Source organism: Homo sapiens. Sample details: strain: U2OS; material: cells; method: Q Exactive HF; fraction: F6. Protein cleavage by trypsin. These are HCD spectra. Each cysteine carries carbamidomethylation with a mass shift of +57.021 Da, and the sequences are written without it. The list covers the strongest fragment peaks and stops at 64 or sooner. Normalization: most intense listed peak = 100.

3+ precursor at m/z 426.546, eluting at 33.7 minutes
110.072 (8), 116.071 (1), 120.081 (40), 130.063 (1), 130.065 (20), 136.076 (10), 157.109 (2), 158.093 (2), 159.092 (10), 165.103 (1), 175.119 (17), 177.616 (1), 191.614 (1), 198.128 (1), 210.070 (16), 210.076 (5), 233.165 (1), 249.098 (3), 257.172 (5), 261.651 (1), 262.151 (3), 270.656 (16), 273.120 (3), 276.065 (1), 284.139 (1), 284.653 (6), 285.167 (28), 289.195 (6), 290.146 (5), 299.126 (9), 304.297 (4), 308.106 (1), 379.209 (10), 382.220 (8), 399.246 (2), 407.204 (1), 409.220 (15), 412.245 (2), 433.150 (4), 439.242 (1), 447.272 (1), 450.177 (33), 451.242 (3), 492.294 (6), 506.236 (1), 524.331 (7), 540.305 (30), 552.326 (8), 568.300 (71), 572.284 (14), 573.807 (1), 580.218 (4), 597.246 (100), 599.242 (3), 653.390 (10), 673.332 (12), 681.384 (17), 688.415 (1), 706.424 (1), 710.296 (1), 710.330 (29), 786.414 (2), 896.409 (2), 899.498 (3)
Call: RGAPWLFCDR (0.99)
PTMs: only the fixed ones; Explained intensity: 69%; Bond coverage: 7 of 9; Source protein: Structure-specific endonuclease subunit SLX4 (SLX4, Q8IY92); Position in protein: 1232-1241; Protein's organism: Homo sapiens
Peaks accounted for:
immonium F: 120.081
y1-H2O: 157.109
y1-NH3: 158.093
immonium W: 159.092
y1: 175.119
b4++: 191.614
a3: 257.172
y2-NH3: 273.120
CD internal: 276.065
PW internal: 284.139
b5++: 284.653
b3: 285.167
y2: 290.146
y4++: 299.126
FC internal: 308.106
b4: 382.220
y3-NH3: 433.150
y3: 450.177
a5: 540.305
b5: 568.300
y4-NH3: 580.218
y4: 597.246
a6: 653.390
b6: 681.384
y5: 710.330
y6: 896.409